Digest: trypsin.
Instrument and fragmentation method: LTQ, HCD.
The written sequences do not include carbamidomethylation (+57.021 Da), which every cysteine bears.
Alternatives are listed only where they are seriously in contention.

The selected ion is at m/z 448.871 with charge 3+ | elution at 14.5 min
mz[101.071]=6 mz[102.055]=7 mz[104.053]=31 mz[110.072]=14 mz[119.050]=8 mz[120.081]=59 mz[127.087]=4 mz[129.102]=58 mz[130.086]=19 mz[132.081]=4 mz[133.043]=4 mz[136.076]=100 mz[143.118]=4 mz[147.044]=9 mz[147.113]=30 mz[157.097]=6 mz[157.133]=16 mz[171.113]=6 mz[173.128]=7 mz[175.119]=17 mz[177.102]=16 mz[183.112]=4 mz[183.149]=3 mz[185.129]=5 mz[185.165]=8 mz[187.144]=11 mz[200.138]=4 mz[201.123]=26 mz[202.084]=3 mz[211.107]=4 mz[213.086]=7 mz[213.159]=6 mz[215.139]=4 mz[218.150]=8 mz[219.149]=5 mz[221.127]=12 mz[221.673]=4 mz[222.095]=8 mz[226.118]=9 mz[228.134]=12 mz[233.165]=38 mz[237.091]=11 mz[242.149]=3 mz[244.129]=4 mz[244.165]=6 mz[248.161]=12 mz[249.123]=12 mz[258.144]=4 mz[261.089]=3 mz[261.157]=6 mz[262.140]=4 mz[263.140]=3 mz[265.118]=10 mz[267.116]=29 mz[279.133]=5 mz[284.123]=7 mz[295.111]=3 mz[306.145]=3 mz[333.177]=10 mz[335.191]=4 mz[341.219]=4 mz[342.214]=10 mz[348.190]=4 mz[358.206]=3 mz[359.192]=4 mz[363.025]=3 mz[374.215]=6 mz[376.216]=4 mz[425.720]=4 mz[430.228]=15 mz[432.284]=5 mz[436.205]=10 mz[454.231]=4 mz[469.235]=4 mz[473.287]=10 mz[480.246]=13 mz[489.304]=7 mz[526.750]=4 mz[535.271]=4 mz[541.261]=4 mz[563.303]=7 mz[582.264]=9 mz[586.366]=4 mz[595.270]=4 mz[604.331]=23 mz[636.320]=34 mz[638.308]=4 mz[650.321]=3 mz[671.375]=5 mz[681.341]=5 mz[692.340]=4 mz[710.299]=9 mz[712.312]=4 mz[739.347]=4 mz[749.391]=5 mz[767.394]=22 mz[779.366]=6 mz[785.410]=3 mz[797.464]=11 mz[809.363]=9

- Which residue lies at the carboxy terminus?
  Residue: lysine (K).

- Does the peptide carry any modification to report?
  No, nothing to report.

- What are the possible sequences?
  1. YEDKVDDFGEK (confidence 99%)

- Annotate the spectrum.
  102.055 imm. E, 120.081 imm. F, 129.102 y1-H2O, 130.086 y1-NH3, 136.076 imm. Y, 147.113 y1, 258.144 y2-H2O, 265.118 a2, 333.177 y3, 469.235 y8(2+), 480.246 y4, 526.750 y9(2+), 582.264 y10-H2O(2+), 595.270 y5, 710.299 y6, 809.363 y7

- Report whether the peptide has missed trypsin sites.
  Yes; the enzyme missed 1, after K4.

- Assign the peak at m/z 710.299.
  The ion y6 accounts for m/z 710.299: the last 6 residues (DDFGEK), charge 1+.

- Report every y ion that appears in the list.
  y1, y3, y4, y5, y6, y7, y8 and y9.